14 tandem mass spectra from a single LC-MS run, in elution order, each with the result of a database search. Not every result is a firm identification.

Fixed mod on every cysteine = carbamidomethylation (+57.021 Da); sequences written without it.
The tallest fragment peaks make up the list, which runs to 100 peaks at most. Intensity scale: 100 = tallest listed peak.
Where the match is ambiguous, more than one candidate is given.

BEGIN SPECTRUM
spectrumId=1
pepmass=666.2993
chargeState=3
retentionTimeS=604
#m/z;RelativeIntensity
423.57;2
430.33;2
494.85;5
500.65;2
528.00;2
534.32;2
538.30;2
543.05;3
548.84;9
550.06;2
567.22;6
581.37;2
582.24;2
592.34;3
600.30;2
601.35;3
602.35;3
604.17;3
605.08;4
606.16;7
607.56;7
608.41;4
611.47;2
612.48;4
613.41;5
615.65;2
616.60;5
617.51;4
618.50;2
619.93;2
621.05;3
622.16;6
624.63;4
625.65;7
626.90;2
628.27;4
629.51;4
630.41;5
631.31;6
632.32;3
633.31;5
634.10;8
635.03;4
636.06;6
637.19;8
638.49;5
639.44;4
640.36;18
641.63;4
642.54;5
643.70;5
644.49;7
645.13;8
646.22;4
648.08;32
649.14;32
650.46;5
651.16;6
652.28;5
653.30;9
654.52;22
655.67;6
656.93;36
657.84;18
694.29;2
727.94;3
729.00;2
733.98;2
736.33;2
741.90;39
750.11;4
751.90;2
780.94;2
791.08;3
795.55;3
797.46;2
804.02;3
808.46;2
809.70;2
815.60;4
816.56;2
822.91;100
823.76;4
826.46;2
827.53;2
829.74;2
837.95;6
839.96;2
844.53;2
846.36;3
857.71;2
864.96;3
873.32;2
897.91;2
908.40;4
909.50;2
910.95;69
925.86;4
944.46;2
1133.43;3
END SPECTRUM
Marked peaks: nothing assigned
Plausible peptides: unknown

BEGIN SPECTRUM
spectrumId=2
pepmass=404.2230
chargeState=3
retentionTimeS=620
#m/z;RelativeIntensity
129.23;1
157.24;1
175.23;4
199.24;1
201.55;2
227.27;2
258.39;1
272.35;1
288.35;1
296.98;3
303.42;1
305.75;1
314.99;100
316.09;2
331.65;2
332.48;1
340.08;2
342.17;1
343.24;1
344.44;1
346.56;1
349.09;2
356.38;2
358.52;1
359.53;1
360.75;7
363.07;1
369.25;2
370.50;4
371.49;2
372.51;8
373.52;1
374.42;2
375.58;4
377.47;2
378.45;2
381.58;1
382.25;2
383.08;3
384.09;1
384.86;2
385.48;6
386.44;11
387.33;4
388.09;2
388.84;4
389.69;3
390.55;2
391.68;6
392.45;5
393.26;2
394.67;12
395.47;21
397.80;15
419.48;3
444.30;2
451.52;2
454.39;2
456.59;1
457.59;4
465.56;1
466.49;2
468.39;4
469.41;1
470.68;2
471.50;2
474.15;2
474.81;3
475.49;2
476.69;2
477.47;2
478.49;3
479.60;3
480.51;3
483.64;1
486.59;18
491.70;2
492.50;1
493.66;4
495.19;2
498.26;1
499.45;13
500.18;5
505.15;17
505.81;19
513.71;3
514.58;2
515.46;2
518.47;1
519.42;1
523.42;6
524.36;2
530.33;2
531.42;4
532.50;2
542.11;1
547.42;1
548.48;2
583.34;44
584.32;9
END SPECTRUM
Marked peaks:
314.99 → y5²⁺
583.34 → b5
584.32 → b5 M+1
372.51 → y6²⁺
468.39 → b4
531.42 → y4
175.23 → y1
532.50 → y4 M+1
469.41 → b4 M+1
Plausible peptides:
1. RPVDDPEVKR, low

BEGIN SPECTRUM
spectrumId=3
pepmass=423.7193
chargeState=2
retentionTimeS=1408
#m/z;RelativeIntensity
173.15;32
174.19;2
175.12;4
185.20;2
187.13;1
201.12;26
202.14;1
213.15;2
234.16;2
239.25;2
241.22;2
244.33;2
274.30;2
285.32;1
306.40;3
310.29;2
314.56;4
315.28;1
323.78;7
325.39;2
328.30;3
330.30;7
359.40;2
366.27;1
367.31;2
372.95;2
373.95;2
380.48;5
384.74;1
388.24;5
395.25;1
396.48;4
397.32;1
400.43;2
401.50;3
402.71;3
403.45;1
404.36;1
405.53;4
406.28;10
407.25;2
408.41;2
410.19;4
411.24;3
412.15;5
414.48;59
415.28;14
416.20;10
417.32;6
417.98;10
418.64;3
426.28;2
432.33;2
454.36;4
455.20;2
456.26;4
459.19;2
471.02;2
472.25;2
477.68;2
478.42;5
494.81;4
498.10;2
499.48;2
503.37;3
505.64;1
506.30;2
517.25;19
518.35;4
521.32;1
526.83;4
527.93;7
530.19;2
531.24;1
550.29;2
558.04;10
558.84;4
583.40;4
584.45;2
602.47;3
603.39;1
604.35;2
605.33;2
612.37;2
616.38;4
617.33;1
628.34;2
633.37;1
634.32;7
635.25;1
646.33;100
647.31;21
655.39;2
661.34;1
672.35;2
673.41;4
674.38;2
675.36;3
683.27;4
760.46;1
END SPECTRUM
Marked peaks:
646.33 → y5
414.48 → parent-H2O²⁺
173.15 → a2
201.12 → b2
647.31 → y5 M+1
517.25 → y4
330.30 → b3
388.24 → y3
175.12 → y1
518.35 → y4 M+1
672.35 → b6
Plausible peptides:
1. SLEENVR, high
Monoisotopic mass: 845.4243 Da

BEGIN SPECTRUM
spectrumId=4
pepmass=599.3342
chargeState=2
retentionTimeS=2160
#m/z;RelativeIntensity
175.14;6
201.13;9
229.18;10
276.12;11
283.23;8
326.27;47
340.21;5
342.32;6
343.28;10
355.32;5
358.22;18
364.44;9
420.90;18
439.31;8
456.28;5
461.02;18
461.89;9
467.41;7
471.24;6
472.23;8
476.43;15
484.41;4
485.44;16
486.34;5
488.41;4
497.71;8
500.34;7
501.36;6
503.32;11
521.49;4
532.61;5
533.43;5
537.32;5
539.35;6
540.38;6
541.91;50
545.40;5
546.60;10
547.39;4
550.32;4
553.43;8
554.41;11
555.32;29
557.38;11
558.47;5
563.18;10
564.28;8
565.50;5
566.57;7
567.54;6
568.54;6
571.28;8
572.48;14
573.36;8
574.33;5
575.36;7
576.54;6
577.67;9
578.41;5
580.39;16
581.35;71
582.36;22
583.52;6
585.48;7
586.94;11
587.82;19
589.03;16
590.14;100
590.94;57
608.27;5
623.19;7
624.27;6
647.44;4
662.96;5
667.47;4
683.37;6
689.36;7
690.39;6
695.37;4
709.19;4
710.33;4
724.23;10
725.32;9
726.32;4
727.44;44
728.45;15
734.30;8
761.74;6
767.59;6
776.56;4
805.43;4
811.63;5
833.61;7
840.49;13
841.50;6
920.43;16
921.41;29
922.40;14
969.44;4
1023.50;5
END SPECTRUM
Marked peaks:
541.91 → y9²⁺
727.44 → y6
420.90 → y7²⁺
358.22 → b3
485.44 → y8²⁺ or y4-H2O
728.45 → y6 M+1
840.49 → y7
503.32 → y4
229.18 → b2
364.44 → y6²⁺
201.13 → a2
175.14 → y1
841.50 → y7 M+1
471.24 → b4
608.27 → b5
340.21 → b3-H2O
1023.50 → b9
695.37 → b6
Plausible peptides:
1. DLEIHSSLKR, high
Monoisotopic mass: 1196.6513 Da | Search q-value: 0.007

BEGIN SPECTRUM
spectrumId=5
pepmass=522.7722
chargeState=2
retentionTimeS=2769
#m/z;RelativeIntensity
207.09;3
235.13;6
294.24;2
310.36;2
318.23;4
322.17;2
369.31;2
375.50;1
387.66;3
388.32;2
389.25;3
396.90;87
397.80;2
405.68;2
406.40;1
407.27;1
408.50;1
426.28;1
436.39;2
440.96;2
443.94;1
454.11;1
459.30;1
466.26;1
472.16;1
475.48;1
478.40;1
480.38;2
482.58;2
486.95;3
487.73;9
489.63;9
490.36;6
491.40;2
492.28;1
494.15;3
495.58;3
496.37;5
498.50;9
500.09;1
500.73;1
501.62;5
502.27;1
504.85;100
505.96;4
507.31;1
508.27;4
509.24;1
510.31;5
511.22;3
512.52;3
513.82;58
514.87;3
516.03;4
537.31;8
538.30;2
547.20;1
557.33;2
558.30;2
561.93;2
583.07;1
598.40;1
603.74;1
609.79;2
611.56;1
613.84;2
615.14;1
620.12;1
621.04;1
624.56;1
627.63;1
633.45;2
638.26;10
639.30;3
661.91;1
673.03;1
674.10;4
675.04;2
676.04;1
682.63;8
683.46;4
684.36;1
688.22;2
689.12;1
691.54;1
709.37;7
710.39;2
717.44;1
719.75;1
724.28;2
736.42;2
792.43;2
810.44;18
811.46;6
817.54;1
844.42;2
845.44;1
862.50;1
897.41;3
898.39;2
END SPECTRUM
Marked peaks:
396.90 → y8-H2O²⁺
513.82 → parent-H2O²⁺
810.44 → y8
638.26 → y6
537.31 → y5
709.37 → y7
235.13 → b2
811.46 → y8 M+1
508.27 → b5
318.23 → b3-H2O
207.09 → a2
639.30 → y6 M+1
897.41 → y9
389.25 → b4-H2O
792.43 → y8-H2O
480.38 → y4
898.39 → b9
710.39 → y7 M+1
538.30 → y5 M+1
509.24 → b5 M+1
Plausible peptides:
1. FSTATGGIYK, very high
Monoisotopic mass: 1043.5288 Da | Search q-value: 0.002

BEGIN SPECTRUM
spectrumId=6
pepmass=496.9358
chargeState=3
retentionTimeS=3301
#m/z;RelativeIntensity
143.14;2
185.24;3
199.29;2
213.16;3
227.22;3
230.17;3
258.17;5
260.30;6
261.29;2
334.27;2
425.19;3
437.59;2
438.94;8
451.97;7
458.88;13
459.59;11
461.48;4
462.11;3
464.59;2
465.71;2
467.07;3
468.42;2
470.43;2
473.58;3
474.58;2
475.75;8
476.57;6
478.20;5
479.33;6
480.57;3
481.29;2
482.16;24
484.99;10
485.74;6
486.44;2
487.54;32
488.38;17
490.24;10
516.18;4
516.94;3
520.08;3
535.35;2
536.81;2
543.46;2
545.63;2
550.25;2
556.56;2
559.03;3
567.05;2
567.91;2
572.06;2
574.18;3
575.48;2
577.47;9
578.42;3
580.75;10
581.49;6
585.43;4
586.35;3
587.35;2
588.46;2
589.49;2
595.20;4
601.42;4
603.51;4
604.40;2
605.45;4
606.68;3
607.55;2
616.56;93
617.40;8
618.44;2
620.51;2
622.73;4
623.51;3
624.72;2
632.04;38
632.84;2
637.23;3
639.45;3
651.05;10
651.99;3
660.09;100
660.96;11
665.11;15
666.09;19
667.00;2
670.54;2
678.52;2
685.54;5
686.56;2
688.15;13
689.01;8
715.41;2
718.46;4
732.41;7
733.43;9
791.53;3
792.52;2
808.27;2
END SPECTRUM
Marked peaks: nothing assigned
Plausible peptides: unidentified

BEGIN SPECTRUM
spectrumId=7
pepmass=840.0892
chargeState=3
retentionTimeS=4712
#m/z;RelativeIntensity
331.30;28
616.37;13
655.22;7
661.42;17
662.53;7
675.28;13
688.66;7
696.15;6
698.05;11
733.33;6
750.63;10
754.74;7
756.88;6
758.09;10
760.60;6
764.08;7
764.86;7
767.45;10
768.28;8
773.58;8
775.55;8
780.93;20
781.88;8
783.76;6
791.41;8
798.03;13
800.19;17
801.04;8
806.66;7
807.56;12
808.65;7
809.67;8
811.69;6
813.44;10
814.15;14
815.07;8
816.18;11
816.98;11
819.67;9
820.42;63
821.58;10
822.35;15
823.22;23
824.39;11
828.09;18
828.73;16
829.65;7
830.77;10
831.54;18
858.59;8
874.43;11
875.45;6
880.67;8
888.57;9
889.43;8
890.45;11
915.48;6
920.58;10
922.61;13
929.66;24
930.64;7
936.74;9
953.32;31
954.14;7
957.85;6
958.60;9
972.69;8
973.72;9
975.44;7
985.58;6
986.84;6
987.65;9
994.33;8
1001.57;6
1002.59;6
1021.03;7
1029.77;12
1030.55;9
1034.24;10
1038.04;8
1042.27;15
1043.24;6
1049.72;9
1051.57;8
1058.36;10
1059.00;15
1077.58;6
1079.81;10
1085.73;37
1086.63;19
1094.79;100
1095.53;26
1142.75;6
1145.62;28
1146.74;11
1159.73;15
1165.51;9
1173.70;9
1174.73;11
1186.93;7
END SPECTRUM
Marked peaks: nothing assigned
Plausible peptides: no peptide assigned

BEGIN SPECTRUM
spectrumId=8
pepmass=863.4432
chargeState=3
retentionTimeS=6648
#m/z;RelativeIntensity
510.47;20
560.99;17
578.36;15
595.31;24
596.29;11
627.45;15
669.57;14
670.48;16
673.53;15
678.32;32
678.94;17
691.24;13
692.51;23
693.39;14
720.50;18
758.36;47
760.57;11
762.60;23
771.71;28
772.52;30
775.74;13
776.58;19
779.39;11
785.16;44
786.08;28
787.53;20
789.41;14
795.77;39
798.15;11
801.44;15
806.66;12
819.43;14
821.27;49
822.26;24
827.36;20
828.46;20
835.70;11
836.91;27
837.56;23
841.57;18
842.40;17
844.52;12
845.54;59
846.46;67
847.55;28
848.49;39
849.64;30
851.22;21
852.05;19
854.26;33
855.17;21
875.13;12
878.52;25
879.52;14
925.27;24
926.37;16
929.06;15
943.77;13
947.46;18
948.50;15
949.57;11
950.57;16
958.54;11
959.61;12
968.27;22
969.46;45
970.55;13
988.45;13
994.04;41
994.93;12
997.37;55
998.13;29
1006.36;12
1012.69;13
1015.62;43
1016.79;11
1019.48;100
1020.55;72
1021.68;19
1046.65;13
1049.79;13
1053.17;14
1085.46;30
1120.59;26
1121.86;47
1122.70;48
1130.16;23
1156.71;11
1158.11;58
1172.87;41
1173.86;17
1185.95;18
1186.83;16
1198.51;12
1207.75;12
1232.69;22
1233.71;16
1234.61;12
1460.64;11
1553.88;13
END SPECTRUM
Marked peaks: nothing assigned
Plausible peptides: no peptide assigned

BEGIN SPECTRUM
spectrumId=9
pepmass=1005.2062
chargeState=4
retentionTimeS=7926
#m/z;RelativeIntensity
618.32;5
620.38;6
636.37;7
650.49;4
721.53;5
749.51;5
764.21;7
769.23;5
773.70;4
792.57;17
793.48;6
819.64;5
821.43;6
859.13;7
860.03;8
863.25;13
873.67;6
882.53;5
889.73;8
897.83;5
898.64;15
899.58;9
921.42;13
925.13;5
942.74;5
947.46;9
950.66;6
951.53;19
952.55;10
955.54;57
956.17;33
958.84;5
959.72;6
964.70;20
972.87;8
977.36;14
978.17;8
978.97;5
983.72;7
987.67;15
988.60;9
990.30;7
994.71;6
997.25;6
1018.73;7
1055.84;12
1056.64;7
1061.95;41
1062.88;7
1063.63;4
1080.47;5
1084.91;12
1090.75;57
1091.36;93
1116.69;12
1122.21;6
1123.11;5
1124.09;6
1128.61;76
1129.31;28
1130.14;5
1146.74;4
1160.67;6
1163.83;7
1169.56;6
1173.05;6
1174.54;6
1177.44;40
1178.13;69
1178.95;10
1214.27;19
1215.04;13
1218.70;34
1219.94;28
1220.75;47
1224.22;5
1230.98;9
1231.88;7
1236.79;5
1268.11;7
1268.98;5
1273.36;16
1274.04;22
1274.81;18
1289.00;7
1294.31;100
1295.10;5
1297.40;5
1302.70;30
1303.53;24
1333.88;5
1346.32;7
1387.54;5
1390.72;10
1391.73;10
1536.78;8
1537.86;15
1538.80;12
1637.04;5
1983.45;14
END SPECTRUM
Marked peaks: nothing assigned
Plausible peptides: not identified

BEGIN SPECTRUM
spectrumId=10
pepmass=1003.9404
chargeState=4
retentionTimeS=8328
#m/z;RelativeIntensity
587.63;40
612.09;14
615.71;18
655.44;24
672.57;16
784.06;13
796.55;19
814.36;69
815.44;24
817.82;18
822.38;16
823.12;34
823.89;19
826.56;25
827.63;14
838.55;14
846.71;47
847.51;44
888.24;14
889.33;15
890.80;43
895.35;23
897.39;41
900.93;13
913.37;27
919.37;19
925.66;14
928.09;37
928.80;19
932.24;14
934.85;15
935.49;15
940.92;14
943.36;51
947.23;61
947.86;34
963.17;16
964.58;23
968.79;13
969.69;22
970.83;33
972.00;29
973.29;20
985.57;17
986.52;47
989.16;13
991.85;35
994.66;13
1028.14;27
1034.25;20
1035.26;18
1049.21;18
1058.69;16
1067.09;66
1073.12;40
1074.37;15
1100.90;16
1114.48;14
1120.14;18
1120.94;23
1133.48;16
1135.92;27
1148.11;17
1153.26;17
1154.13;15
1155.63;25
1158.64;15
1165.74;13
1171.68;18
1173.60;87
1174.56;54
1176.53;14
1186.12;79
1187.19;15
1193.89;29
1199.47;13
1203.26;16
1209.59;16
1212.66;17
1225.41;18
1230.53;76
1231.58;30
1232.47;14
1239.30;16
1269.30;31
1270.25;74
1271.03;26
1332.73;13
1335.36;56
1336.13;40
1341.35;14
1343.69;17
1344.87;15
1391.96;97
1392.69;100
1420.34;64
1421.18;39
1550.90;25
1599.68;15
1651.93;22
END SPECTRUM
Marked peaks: nothing assigned
Plausible peptides: unassigned

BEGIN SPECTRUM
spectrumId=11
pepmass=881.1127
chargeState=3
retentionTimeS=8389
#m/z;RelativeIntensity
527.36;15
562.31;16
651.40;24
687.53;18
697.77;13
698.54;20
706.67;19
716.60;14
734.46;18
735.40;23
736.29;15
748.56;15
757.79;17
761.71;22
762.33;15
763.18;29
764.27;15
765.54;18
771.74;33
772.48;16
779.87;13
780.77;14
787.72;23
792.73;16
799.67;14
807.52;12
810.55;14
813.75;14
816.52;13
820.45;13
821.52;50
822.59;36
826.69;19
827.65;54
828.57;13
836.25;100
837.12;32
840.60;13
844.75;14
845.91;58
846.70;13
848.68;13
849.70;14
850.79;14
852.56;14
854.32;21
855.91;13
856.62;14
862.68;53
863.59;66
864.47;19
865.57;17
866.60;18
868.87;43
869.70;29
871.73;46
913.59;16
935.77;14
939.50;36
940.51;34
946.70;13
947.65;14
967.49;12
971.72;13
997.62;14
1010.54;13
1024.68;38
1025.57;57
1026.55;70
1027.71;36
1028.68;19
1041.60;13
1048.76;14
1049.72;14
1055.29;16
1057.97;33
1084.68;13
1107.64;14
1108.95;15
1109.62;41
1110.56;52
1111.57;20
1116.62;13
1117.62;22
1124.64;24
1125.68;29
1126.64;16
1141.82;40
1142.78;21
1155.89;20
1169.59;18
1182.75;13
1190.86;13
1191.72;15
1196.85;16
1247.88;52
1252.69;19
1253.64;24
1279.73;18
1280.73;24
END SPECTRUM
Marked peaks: nothing assigned
Plausible peptides: no reliable match

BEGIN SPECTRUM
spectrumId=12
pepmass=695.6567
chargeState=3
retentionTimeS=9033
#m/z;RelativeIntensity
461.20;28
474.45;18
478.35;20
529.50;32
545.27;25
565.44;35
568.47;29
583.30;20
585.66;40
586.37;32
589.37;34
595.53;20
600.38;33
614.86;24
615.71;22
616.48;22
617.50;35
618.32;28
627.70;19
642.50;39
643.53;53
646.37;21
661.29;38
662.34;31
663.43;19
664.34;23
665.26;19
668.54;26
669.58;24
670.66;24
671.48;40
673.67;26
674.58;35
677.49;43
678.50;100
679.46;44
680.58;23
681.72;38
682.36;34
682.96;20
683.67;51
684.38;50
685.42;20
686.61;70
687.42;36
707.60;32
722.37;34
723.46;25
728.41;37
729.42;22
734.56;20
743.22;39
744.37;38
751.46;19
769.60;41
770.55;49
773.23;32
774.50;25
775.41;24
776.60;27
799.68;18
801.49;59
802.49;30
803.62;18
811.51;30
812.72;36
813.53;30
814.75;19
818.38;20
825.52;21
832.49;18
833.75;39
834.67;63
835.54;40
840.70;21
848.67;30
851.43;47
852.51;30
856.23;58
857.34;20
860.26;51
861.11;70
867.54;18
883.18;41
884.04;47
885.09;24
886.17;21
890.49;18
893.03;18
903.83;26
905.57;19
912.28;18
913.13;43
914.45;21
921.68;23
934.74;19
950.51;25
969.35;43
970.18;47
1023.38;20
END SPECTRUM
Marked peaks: nothing assigned
Plausible peptides: unassigned

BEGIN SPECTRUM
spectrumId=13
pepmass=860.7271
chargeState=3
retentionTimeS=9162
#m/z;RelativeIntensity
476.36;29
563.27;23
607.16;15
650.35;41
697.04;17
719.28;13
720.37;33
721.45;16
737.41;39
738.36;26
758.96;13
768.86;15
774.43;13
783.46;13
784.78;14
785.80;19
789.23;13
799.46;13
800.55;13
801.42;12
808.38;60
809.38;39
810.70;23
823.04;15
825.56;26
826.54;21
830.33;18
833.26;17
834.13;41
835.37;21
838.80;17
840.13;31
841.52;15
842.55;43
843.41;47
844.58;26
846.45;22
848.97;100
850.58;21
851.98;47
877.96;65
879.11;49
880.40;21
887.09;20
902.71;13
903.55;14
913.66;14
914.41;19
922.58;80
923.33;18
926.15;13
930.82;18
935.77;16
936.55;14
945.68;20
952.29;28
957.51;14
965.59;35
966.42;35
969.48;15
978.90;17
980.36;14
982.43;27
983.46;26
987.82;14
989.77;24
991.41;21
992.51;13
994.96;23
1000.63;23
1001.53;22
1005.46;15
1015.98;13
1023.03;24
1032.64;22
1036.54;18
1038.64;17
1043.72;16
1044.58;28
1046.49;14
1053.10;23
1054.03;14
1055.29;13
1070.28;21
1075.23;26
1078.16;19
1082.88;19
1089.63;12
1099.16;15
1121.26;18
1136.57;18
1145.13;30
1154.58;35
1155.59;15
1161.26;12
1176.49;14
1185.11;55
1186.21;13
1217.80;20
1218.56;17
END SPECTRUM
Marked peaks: nothing assigned
Plausible peptides: unknown

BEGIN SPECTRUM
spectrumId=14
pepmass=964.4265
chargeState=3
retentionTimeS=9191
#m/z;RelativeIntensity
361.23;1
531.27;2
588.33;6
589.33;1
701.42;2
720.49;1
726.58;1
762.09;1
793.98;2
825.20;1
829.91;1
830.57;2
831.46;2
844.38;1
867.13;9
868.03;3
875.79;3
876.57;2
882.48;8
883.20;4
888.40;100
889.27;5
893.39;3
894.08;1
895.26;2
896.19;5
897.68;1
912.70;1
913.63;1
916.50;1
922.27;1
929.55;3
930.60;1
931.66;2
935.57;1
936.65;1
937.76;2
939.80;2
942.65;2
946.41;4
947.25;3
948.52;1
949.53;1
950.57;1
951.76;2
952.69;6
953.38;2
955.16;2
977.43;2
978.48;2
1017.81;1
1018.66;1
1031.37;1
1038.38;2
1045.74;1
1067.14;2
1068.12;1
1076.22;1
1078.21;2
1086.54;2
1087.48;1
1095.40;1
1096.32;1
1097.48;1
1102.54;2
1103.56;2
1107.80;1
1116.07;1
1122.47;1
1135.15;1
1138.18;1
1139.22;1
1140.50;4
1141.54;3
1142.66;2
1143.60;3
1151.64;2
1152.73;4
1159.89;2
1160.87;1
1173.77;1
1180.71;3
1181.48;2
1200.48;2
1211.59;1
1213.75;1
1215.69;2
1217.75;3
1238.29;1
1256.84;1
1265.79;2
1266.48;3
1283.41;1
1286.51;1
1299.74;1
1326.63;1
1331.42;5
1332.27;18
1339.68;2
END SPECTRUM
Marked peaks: nothing assigned
Plausible peptides: none found

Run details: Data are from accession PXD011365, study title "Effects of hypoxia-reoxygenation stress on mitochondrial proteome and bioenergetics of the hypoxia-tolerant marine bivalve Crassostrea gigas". The analysed material came from Magallana gigas. Conditions of this sample: material: gill mitochondria; extract: phosphoprotein-enriched mitochondrial proteins. Proteolytic enzyme: trypsin. Fragmentation method: CID. Expect fragment mass errors of up to 0.5 m/z.